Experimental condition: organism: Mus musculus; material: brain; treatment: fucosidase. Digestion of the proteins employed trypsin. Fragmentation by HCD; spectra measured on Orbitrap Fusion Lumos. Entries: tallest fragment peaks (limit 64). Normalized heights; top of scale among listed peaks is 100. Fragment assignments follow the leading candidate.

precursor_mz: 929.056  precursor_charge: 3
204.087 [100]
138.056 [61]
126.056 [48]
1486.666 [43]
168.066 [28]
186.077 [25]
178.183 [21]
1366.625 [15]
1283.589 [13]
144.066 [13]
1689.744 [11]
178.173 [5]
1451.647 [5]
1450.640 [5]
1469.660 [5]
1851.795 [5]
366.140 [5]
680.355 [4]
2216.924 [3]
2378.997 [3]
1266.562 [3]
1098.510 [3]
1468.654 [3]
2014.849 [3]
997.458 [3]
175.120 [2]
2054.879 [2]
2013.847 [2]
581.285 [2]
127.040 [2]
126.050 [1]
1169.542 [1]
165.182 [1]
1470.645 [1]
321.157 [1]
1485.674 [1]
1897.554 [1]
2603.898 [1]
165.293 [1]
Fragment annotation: y(1) 175.120, y(4) 581.285, y(5) 680.355, y(8) 997.458, y(9) 1098.510, y(10) 1169.542, y(2)-NH3 321.157, oxonium HexNAc fragment 138.056, oxonium HexNAc fragment 144.066, oxonium HexNAc-2H2O 168.066, oxonium HexNAc-H2O 186.077, oxonium HexNAc 204.087, oxonium HexHexNAc 366.140, Y0 1283.589, Y1 1486.666, Y2 1689.744, Y3 1851.795, Y4 2013.847, Y4 iso1 2014.849
ID: N(HexNAc5Hex3)ATGMEVGWYR [high]
Modified residues: an N-glycan of composition HexNAc5Hex3 on N1 | Chemical formula: C114H177N21O57S | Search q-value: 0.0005